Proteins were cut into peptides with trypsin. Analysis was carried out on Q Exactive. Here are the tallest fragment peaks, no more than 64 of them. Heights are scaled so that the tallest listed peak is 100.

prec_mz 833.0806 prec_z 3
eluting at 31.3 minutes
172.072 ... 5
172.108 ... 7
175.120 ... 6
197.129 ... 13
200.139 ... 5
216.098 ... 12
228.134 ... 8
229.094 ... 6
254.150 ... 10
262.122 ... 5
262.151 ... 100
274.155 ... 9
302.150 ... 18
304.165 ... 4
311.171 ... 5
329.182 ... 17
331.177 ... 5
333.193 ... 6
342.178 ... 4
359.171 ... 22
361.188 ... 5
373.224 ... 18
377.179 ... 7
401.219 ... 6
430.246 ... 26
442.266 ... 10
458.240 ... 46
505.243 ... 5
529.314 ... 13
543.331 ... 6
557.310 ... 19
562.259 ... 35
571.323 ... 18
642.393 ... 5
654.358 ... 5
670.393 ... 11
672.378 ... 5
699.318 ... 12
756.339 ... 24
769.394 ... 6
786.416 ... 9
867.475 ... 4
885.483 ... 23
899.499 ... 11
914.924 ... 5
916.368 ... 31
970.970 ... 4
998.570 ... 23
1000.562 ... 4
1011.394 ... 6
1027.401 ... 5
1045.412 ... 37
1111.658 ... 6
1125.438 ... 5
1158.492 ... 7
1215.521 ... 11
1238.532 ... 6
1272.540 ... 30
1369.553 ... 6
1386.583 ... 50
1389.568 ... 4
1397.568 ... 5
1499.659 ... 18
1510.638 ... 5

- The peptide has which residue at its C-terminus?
  It is arginine (R).

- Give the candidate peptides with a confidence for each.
  1. VPGFGVITNIINGGIEC[+57.0215]GHGQDSR - 0.98

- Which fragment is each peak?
  262.151: y2; 1386.583: y13; 458.240: b5; 1045.412: y9; 562.259: y5; 916.368: y8; 1272.540: y12; 430.246: a5; 756.339: y7; 998.570: b10; 885.483: b9; 359.171: y3-H2O; 557.310: b6; 1499.659: y14; 373.224: a4; 571.323: PGFGVI internal; 302.150: PGF internal; 329.182: ITN internal; 197.129: b2; 529.314: a6; 699.318: y6; 216.098: TN internal; 1215.521: y11; 670.393: b7; 254.150: b3; 442.266: ITNI internal; 228.134: NI internal; 1158.492: y10; 377.179: y3; 229.094: NGG internal; 401.219: b4; 175.120: y1; 1369.553: y13-NH3; 1111.658: b11; 200.139: NI-CO internal; 311.171: ITN-H2O internal; 172.072: NG internal; 1027.401: y9-H2O; 505.243: y4; 361.188: GFGV internal; 970.970: y18++; 342.178: INGG internal; 304.165: FGV internal; 867.475: b9-H2O

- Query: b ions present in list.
  b2, b3, b4, b5, b6, b7, b9, b10 and b11.

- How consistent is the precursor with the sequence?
  The error is +0.8 ppm, given a calculated m/z of 833.0799.

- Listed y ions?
  y1, y2, y3, y4, y5, y6, y7, y8, y9, y10, y11, y12, y13, y14 and y18.